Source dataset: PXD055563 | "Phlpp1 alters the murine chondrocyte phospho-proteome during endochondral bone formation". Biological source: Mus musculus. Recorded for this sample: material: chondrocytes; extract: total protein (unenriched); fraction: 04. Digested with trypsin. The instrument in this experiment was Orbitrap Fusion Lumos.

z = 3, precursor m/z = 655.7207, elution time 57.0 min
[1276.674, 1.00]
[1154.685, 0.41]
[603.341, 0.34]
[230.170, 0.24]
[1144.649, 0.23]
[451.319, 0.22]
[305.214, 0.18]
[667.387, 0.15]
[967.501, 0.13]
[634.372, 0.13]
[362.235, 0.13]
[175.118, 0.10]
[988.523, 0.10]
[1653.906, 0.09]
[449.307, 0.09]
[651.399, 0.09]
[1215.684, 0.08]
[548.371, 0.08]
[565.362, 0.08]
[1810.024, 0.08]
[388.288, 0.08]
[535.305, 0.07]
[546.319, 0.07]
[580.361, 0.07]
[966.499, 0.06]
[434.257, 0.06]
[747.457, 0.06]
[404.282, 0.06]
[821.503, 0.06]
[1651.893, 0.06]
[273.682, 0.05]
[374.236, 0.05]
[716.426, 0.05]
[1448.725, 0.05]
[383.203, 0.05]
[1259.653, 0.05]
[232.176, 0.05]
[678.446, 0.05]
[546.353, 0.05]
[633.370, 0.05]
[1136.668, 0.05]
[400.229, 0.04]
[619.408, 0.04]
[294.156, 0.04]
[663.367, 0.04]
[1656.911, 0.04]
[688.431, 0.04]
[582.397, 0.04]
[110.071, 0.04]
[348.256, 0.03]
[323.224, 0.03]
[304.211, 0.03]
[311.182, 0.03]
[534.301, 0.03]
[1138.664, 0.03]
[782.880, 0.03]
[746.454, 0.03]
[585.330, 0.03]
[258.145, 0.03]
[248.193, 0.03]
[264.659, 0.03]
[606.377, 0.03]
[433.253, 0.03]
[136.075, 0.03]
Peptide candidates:
1. [+304.2071]-K[+304.2071]EYDAVAEK[+304.2071] [almost certain, 98%]
PTMs: a TMTpro tag on the N-terminus, a TMTpro tag on K1 and a TMTpro tag on K9 | Elemental formula: C70[13C]21H148N14[15N]6O26 | Calculated monoisotopic mass: 1964.1400 Da | Error: +0.1 ppm | Share of listed intensity explained: 18% | Backbone bonds with an ion: 5 of 8 | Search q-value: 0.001 | Precursor neutral mass: 1964.140 Da
Explained peaks:
[1276.674, 1.00] [n/a]
[1154.685, 0.41] [n/a]
[603.341, 0.34] [n/a]
[230.170, 0.24] [n/a]
[1144.649, 0.23] [b4]
[451.319, 0.22] [y1]
[305.214, 0.18] [intact tag]
[667.387, 0.15] [n/a]
[967.501, 0.13] [n/a]
[634.372, 0.13] [y3-NH3]
[362.235, 0.13] [n/a]
[175.118, 0.10] [n/a]
[988.523, 0.10] [n/a]
[1653.906, 0.09] [n/a]
[449.307, 0.09] [n/a]
[651.399, 0.09] [y3]
[1215.684, 0.08] [b5]
[548.371, 0.08] [n/a]
[565.362, 0.08] [n/a]
[1810.024, 0.08] [n/a]
[388.288, 0.08] [n/a]
[535.305, 0.07] [n/a]
[546.319, 0.07] [n/a]
[580.361, 0.07] [y2]
[966.499, 0.06] [n/a]
[434.257, 0.06] [n/a]
[747.457, 0.06] [n/a]
[404.282, 0.06] [n/a]
[821.503, 0.06] [y5]
[1651.893, 0.06] [n/a]
[273.682, 0.05] [n/a]
[374.236, 0.05] [n/a]
[716.426, 0.05] [n/a]
[1448.725, 0.05] [n/a]
[383.203, 0.05] [n/a]
[1259.653, 0.05] [n/a]
[232.176, 0.05] [n/a]
[678.446, 0.05] [n/a]
[546.353, 0.05] [n/a]
[633.370, 0.05] [n/a]
[1136.668, 0.05] [n/a]
[400.229, 0.04] [n/a]
[619.408, 0.04] [n/a]
[294.156, 0.04] [n/a]
[663.367, 0.04] [n/a]
[1656.911, 0.04] [n/a]
[688.431, 0.04] [n/a]
[582.397, 0.04] [n/a]
[110.071, 0.04] [n/a]
[348.256, 0.03] [n/a]
[323.224, 0.03] [n/a]
[304.211, 0.03] [n/a]
[311.182, 0.03] [n/a]
[534.301, 0.03] [n/a]
[1138.664, 0.03] [n/a]
[782.880, 0.03] [n/a]
[746.454, 0.03] [n/a]
[585.330, 0.03] [n/a]
[258.145, 0.03] [n/a]
[248.193, 0.03] [n/a]
[264.659, 0.03] [n/a]
[606.377, 0.03] [n/a]
[433.253, 0.03] [n/a]
[136.075, 0.03] [Y immonium]